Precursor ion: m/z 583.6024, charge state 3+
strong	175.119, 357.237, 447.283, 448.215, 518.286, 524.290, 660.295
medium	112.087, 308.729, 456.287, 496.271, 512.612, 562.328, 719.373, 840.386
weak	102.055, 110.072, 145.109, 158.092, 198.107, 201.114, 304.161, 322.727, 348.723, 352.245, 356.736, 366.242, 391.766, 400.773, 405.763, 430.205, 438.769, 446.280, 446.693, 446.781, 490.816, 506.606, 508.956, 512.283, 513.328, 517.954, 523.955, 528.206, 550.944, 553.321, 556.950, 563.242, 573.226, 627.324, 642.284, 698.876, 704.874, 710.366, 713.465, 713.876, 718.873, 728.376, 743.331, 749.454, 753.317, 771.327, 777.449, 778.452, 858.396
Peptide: [iTRAQ4plex]-RAK[iTRAQ4plex]S[Phospho]PT[Phospho]PDGSER (99%)
Molecular formula: C60[13C]6H115N21[15N]2O28P2; Theoretical neutral mass: 1747.7899 Da; Precursor error: -2.6 ppm; Share of listed intensity explained: 42%; Backbone bonds with an ion: 6 of 11; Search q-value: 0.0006; Protein: YTH domain-containing protein 1 (Ythdc1, E9Q5K9); Position in protein: 143-154; Precursor neutral mass: 1747.785 Da; Order not shown by the fragments: R1-K3, S4-T6, G9-S10
Fragment annotation: y1 at 175.119; y2 at 304.161; y4 at 448.215; y5 at 563.242; y6 at 660.295; b3^2+ at 322.727; y1-NH3 at 158.092; y4-H2O at 430.205; y6-H2O at 642.284; y7-H3PO4 at 743.331; y8-H3PO4 at 840.386; b4-H3PO4 at 713.465; b4-H3PO4^2+ at 357.237; b5-H3PO4^2+ at 405.763; b6-H3PO4^2+ at 496.271; prec-H3PO4^3+ at 550.944; immonium E at 102.055; immonium R-NH3 at 112.087; cleaved tag at 145.109

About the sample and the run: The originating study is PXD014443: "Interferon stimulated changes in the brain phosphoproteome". The sample was prepared from Mus musculus. Cleavage enzyme: trypsin. MS/MS acquired on Q Exactive.